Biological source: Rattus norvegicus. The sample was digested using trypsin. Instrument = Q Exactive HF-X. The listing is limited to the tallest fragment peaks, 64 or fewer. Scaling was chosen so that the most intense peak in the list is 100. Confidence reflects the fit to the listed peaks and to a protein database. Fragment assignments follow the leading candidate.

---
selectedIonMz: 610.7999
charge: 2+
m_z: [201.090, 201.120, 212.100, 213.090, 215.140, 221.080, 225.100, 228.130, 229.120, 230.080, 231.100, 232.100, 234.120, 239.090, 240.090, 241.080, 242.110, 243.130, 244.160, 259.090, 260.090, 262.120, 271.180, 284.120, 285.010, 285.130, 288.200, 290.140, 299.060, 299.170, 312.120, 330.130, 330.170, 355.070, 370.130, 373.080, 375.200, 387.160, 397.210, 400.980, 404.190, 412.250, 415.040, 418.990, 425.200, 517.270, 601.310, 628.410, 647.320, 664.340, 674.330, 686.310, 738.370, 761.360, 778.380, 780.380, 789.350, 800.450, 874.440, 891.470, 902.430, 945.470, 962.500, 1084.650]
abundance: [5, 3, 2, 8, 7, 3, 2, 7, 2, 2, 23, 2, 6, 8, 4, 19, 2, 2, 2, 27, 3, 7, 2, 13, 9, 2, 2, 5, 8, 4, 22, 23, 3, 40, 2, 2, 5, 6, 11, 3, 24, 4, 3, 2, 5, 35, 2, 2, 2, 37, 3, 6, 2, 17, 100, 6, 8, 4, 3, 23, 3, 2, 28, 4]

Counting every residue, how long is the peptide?
10 amino acid residues.

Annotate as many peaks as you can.
- a2+, 231.100
- b2-H2O+, 241.080
- b2+, 259.090
- int NF, 262.120
- int AIN, 299.170
- b3-H2O+, 312.120
- b3+, 330.130
- int INF, 375.200
- y3-NH3+, 387.160
- y3+, 404.190
- b4-H2O+, 425.200
- y4+, 517.270
- y5-NH3+, 647.320
- y5+, 664.340
- b6-H2O+, 686.310
- y6-NH3+, 761.360
- y6+, 778.380
- y7-NH3+, 874.440
- y7+, 891.470
- y8-NH3+, 945.470
- y8+, 962.500

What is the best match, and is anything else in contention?
EEAINFINDR
Confidence in the match: 99%

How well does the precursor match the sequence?
m/z (calc) = 610.7989; error = +1.6 ppm.

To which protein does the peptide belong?
Aldehyde dehydrogenase family 3 member A2 (Aldh3a2, P30839), residues 346 to 355.

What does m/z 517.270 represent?
The ion observed at m/z 517.270 is y4+. It represents the last 4 residues (INDR), charge 1+.